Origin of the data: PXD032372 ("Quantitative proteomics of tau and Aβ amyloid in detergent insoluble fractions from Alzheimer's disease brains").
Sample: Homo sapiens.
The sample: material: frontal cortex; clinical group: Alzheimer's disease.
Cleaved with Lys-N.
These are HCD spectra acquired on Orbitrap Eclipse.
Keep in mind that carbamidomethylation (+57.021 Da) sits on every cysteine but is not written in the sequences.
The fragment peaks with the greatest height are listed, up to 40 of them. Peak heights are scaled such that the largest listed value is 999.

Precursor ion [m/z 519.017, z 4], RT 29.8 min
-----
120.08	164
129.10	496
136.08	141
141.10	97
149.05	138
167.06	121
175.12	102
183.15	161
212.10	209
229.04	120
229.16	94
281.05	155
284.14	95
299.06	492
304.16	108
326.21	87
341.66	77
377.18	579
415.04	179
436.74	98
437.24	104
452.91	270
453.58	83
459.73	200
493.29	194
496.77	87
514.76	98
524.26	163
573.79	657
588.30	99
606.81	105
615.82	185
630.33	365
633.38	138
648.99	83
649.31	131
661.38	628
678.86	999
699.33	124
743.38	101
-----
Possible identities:
1. KDESKEPIVEVRTEEER (confidence 99%)
Modifications: none; Molecular formula: C86H145N25O34; Intensity explained: 40%; Source protein: Neural cell adhesion molecule 1 (NCAM1, P13591); Protein's organism: Homo sapiens; Measured neutral mass: 2072.039 Da; Termini: one end was not made by the enzyme; Residues whose order the peaks leave open: D2-K5, V11-E15
Identified fragments: 175.12: y_1+; 304.16: y_2+; 452.91: y_11+++; 459.73: y_7++; 514.76: precursor-NH3++++; 524.26: y_8++; 573.79: y_9++; 588.30: b_5+; 630.33: y_10++; 648.99: y_16+++; 678.86: y_11++; 699.33: b_6-H2O+; 743.38: y_12++